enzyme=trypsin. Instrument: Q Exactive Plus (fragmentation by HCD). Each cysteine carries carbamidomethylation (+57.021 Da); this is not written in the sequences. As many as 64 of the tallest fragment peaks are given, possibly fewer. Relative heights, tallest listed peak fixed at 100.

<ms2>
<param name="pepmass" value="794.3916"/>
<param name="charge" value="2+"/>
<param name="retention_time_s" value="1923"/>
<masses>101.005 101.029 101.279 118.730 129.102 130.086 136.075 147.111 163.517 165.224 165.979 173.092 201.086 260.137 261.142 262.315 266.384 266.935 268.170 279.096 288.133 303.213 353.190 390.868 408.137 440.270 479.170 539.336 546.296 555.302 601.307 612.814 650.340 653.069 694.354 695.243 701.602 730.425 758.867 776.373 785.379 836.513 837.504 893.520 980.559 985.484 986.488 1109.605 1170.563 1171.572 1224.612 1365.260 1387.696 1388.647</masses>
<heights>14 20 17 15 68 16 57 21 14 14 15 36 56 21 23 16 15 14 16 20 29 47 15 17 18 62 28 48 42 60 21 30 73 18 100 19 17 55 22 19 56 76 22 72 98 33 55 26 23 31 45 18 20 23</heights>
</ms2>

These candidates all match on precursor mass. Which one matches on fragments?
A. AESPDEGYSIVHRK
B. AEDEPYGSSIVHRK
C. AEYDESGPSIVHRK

AEYDESGPSIVHRK (C). Matched ions (b and y): 8 for A, 8 for B and 17 for C.

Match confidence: very high
Peak labels:
m/z 694.354: y12 2+
m/z 980.559: y9
m/z 836.513: y7
m/z 893.520: y8
m/z 129.102: y1-H2O
m/z 440.270: y3
m/z 555.302: y10 2+
m/z 136.075: immonium Y
m/z 201.086: b2
m/z 785.379: precursor-H2O 2+
m/z 539.336: y4
m/z 303.213: y2
m/z 1224.612: y11
m/z 546.296: y10-H2O 2+
m/z 173.092: a2
m/z 612.814: y11 2+
m/z 479.170: b4
m/z 1109.605: y10
m/z 758.867: y13 2+
m/z 147.111: y1
m/z 1387.696: y12
m/z 279.096: int YD
m/z 695.243: b6
m/z 408.137: int EYD
m/z 130.086: y1-NH3